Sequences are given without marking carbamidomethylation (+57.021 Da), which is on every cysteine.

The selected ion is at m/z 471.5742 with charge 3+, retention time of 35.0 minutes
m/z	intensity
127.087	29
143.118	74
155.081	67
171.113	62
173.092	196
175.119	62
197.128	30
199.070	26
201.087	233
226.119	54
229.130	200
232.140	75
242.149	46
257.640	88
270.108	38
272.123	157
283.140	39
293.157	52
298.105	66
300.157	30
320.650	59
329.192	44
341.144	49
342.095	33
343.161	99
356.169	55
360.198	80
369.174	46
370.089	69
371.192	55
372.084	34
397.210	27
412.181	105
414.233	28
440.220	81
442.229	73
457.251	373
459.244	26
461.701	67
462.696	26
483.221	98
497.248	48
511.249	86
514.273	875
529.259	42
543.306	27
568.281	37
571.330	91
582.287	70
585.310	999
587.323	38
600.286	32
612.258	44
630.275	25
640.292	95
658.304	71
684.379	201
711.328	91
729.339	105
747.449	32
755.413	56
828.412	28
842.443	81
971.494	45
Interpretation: AEAAVESAVAGPQGR (almost certain, 99%)
Modifications: none
Matched intensity: 78%
Protein: Sedoheptulokinase (SHPK, Q9UHJ6)
Protein positions: 44-58
Peaks accounted for:
mz,ion
127.087,internal GP-CO
143.118,internal AV-CO
155.081,internal GP
171.113,internal AV
173.092,a2
175.119,y1
201.087,b2
226.119,internal PQ
229.130,y4^2
232.140,y2
242.149,internal AAV
257.640,y5^2
272.123,b3
283.140,internal GPQ
293.157,y6^2
300.157,internal AVE
343.161,b4
360.198,y3
371.192,internal EAAV
414.233,a5
440.220,y4-NH3
442.229,b5
457.251,y4
497.248,y5-NH3
514.273,y5
568.281,y6-NH3
585.310,y6
640.292,b7-H2O
658.304,b7
684.379,y7
711.328,b8-H2O
729.339,b8
755.413,y8
828.412,b9
842.443,y9
971.494,y10

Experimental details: This one is from Homo sapiens. The digestion used trypsin. Method used for fragmentation: HCD.